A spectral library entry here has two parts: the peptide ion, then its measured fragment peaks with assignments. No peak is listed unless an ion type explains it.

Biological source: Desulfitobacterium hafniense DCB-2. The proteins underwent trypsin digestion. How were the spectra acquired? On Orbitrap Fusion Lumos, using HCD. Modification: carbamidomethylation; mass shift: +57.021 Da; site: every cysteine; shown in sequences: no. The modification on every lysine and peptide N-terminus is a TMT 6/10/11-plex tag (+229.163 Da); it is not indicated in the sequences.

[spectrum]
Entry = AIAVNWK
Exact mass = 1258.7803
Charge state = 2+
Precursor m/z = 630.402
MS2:
(143.119,15) AV-CO internal
(157.134,17) IA-CO internal
(159.093,47) imm. W
(171.114,18) AV internal
(185.130,33) IA internal
(214.120,22) VN internal
(230.172,999) tag ion
(273.214,322) a1
(285.158,36) AVN internal
(301.210,732) b1
(376.279,349) y1
(386.299,204) a2
(414.295,536) b2
(457.337,83) a3
(485.332,750) b3
(545.333,16) y2-NH3
(556.407,79) a4
(562.360,329) y2
(584.402,386) b4
(621.397,17) precursor-H2O^2
(621.889,66) precursor-NH3^2
(659.377,58) y3-NH3
(670.450,56) a5
(676.403,464) y3
(698.445,360) b5
(775.472,236) y4
(846.510,325) y5
(856.531,67) a6
(884.527,75) b6
(942.569,17) y6-NH3
(959.595,192) y6
P(correct): 99%

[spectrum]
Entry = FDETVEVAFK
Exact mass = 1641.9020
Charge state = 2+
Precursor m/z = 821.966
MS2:
(120.082,39) imm. F
(201.126,40) TV internal
(229.121,41) VE internal
(230.173,999) tag ion
(245.080,36) DE internal
(312.159,23) ETV-H2O internal
(328.118,51) DET-H2O internal
(330.170,36) ETV internal
(346.128,49) DET internal
(349.248,166) a1
(376.281,418) y1
(377.243,197) b1
(492.272,753) b2
(523.351,410) y2
(593.321,188) a3
(594.389,465) y3
(621.316,423) b3
(693.458,246) y4
(694.369,158) a4
(704.354,96) b4-H2O
(722.365,494) b4
(803.423,65) b5-H2O
(804.491,38) y5-H2O
(812.963,44) precursor-H2O^2
(921.571,102) y6
(922.483,149) a6
(932.467,35) b6-H2O
(950.477,848) b6
(1021.552,59) a7
(1022.620,89) y7
(1049.547,328) b7
(1120.585,219) b8
(1133.653,21) y8-H2O
(1151.663,84) y8
(1266.690,67) y9
(1267.657,47) b9
P(correct): 99%